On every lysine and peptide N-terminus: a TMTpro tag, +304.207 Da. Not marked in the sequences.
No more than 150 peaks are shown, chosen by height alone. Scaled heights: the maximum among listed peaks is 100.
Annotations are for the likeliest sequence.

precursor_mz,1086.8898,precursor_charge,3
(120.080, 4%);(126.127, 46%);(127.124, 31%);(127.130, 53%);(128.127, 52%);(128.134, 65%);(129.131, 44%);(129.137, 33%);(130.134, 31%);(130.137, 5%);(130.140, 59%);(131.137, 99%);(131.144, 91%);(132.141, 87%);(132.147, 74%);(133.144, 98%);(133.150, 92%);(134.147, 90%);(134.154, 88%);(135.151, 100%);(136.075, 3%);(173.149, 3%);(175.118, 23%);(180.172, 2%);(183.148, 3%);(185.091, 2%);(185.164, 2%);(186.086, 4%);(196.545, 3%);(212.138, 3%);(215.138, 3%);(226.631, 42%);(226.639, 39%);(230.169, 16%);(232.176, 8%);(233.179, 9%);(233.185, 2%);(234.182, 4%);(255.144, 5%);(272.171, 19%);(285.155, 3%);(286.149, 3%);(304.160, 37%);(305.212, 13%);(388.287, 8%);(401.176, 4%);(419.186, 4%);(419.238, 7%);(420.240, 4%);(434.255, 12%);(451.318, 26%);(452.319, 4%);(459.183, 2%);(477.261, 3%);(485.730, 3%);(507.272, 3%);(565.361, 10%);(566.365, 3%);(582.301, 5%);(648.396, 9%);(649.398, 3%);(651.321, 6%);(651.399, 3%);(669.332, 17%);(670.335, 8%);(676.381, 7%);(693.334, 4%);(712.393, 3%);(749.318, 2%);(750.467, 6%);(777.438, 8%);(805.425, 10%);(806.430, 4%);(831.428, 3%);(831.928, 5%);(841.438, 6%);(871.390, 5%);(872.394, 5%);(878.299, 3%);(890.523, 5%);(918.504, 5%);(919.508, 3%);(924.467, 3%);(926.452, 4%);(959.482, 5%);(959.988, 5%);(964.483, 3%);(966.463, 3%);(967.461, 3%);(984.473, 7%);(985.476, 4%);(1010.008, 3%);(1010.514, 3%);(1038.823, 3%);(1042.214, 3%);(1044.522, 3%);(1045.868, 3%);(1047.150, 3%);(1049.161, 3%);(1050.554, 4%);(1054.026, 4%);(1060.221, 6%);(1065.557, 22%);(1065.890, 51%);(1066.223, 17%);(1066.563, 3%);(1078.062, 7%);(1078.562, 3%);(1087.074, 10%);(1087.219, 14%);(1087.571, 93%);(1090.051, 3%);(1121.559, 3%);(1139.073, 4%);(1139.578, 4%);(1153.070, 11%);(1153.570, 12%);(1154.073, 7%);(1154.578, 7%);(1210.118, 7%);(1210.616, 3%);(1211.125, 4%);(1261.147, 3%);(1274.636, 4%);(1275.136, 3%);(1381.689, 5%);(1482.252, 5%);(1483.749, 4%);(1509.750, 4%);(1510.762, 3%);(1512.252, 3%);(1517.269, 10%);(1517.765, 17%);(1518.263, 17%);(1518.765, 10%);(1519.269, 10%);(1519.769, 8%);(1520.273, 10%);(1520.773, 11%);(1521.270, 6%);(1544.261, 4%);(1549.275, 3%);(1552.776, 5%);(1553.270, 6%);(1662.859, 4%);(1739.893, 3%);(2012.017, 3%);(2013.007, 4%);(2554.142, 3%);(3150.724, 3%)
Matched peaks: 451.318 -> y1, 565.361 -> y2, 712.393 -> y3, 841.438 -> y4, 434.255 -> b1, 676.381 -> b3, 805.425 -> b4, 918.504 -> b5, 831.428 -> b11++, 959.482 -> b15++, 1010.008 -> b16++, 1153.070 -> b19++, 648.396 -> y3-CH4SO, 1065.557 -> y6-NH3, 1509.750 -> y12-NH3, 1662.859 -> y14-CH4SO, 1044.522 -> b17-H2O++, 777.438 -> a4, 890.523 -> a5, 186.086 -> internal-AGG, 305.212 -> whole tag, 126.127 -> tag reporter, 127.124 -> tag reporter, 127.130 -> tag reporter, 128.127 -> tag reporter, 128.134 -> tag reporter, 129.131 -> tag reporter, 129.137 -> tag reporter, 130.134 -> tag reporter, 130.137 -> tag reporter, 130.140 -> tag reporter, 131.137 -> tag reporter, 131.144 -> tag reporter, 132.141 -> tag reporter, 132.147 -> tag reporter, 133.144 -> tag reporter, 133.150 -> tag reporter, 134.147 -> tag reporter, 134.154 -> tag reporter, 135.151 -> tag reporter, 452.319 -> y1 M+1, 566.365 -> y2 M+1, 649.398 -> y3-CH4SO M+1, 806.430 -> b4 M+1, 831.928 -> b11++ M+1, 919.508 -> b5 M+1, 959.988 -> b15++ M+1, 1010.514 -> b16++ M+1, 1066.563 -> y6-NH3 M+1, 1153.570 -> b19++ M+1, 1154.073 -> b19++ M+2, 1154.578 -> b19++ M+3, 1510.762 -> y12-NH3 M+1
Proposed peptide: ELEEISERLEEAGGATSAQIEM[+15.9949]NK
Confidence: very high, 99%
Mass error: -3.3 ppm | Share of listed intensity explained: 66% | Backbone bonds with an ion: 12 of 23 | Observed mass: 3257.648 Da | Order not shown by the fragments: L2-E3, S6-E11, A12-A15, S17-Q19

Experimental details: Sample origin: Mus musculus. Sample details: material: tibialis anterior muscle; fraction: 54. For digestion, trypsin was used. Instrument: Orbitrap Exploris 480; fragmentation: HCD.